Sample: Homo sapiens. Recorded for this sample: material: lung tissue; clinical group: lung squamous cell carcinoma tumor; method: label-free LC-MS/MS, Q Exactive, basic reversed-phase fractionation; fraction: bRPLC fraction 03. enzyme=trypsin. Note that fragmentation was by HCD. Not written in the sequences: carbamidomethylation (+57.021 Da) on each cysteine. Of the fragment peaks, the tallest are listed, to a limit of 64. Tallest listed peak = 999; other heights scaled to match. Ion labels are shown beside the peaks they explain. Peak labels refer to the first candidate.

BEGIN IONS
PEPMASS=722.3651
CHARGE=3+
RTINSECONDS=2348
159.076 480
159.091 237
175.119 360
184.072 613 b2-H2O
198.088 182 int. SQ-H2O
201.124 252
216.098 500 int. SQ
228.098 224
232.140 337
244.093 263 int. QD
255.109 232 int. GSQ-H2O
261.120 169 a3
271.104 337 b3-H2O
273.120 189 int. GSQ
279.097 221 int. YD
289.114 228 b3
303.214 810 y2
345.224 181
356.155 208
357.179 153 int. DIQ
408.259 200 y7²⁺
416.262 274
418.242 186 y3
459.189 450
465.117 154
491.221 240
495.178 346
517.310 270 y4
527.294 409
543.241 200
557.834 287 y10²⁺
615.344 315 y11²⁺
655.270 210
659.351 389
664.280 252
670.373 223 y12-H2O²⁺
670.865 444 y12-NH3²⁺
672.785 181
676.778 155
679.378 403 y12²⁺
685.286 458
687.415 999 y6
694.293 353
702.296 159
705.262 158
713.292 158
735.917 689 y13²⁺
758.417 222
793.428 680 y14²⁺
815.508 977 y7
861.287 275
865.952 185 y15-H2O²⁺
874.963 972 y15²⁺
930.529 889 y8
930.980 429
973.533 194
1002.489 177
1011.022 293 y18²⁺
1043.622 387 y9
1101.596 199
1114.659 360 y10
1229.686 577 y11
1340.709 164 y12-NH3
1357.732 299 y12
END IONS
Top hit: (+43.01)-TGSQYDIQDAIDKGLVDRK 99%
Elemental formula: C91H149N27O34; Calculated monoisotopic mass: 2164.0760 Da; Precursor neutral mass: 2164.073 Da; Stretches of unproven order: G2-S3, G14-L15, R18-K19